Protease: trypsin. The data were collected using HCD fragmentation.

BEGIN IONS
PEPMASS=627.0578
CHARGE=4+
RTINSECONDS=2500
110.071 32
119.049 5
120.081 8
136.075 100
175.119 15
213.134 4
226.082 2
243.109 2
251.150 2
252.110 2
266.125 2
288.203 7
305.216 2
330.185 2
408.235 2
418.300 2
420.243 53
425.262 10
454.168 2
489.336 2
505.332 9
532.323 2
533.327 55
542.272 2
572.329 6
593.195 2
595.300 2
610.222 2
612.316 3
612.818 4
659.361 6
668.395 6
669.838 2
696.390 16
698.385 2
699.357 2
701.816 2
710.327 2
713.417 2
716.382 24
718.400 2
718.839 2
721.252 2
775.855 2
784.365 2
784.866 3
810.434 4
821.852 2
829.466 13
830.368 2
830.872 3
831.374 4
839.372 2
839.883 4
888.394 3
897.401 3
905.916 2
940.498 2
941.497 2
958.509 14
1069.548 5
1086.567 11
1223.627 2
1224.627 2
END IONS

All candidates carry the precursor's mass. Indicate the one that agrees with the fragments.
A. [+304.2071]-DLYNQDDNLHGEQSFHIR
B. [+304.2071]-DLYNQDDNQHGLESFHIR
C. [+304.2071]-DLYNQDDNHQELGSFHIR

Best fit: C
In terms of matched b and y ions, the counts are 14 for A, 15 for B and 19 for C.

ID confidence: firm
Peak identities: 175.12 y1 +R, 288.20 y2 +I, 425.26 y3 +H, 213.13 y3^2, 572.33 y4 +F, 659.36 y5 +S, 330.19 y5^2, 716.38 y6 +G, 829.47 y7 +L, 958.51 y8 +E, 1086.57 y9 +Q, 1223.63 y10 +H, 612.32 y10^2, 784.37 y13^2 +DDN, 420.24 b1 +[+304.2071]-D, 533.33 b2 +L, 696.39 b3 +Y, 810.43 b4 +N, 710.33 b9^2, 408.24 y3-17, 699.36 y6-17, 940.50 y8-18, 1069.55 y9-17, 775.86 y13-17^2, 839.88 y14-17^2, 701.82 b9-17^2, 830.37 b11-17^2, 505.33 a2, 668.40 a3, 243.11 int. NQ, 251.15 int. HI, 252.11 int. NH, 266.13 int. HQ, 110.07 immonium H, 120.08 immonium F, 136.08 immonium Y, 305.22 intact tag, 612.82 y10^2 M+1, 784.87 y13^2 M+1, 830.87 b11-17^2 M+1, 831.37 b11-17^2 M+2, 941.50 y8-18 M+1, 1224.63 y10 M+1